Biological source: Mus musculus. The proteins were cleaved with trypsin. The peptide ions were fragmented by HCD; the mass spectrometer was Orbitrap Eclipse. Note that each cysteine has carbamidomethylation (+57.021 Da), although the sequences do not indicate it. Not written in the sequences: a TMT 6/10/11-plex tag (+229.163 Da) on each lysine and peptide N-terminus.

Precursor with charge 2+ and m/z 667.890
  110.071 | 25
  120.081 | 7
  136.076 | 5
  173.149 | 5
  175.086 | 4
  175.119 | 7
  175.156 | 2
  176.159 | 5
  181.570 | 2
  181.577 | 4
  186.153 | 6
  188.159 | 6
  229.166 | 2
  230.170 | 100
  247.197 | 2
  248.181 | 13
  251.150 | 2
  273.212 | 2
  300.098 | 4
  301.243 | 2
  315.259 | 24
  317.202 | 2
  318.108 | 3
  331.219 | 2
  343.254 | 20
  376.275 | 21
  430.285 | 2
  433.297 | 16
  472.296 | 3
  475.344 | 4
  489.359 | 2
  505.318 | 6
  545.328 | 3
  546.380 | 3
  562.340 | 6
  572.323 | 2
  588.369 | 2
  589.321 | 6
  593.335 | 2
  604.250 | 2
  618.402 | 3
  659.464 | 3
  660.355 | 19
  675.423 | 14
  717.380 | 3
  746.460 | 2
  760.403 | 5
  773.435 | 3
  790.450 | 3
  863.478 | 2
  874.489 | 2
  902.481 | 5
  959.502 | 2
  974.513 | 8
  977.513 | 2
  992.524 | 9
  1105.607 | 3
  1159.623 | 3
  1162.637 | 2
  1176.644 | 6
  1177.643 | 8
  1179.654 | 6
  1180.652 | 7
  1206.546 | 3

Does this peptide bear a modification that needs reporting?
No modification to report.

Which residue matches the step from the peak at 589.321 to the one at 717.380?
The spacing of 128.059 matches glutamine (Q), whose residue mass is 128.059.

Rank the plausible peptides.
IMDQIEK (near certain)

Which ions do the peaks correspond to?
376.28 y1 | 505.32 y2 | 618.40 y3 | 746.46 y4 | 992.52 y6 | 343.25 b1 | 589.32 b3 | 717.38 b4 | 959.50 b6 | 974.51 y6-H2O | 315.26 a1 | 230.17 intact tag

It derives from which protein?
Rab5 GDP/GTP exchange factor (Rabgef1, Q9JM13), residues 207 to 213.

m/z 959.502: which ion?
Peak at m/z 959.502, assigned b6: the first 6 residues (IMDQIE), charge 1+.